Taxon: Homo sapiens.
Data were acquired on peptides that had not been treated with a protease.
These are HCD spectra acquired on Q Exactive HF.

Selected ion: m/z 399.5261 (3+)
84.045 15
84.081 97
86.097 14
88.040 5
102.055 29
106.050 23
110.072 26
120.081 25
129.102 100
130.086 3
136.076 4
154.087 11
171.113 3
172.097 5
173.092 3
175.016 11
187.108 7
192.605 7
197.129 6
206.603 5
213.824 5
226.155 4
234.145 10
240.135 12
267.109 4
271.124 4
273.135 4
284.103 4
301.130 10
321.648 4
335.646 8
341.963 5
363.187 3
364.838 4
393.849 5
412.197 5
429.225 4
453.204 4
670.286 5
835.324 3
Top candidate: KYHEEFEKS
Chance of being right: 0.99
PTMs: none | Calculated mass: 1195.5510 Da | Mass error: +4.6 ppm | Bonds covered: 5 of 8 | Protein match: LIM and SH3 domain protein 1 (LASP1, Q14847) | Residues: 121-129 | Order taken from the database: K1-Y2, E4-F6
Interpreted peaks: 84.081 K-NH3 immonium | 102.055 E immonium | 110.072 H immonium | 120.081 F immonium | 106.050 y1 | 84.045 E-H2O immonium | 234.145 y2 | 335.646 b5-NH3^2+ | 88.040 y1-H2O | 412.197 b3-NH3 | 393.849 prec-NH3^3+ | 670.286 b5-NH3 | 206.603 b3-NH3^2+ | 429.225 b3 | 453.204 y7^2+ | 136.076 Y immonium | 271.124 b4-NH3^2+ | 173.092 y3-H2O^2+ | 363.187 y3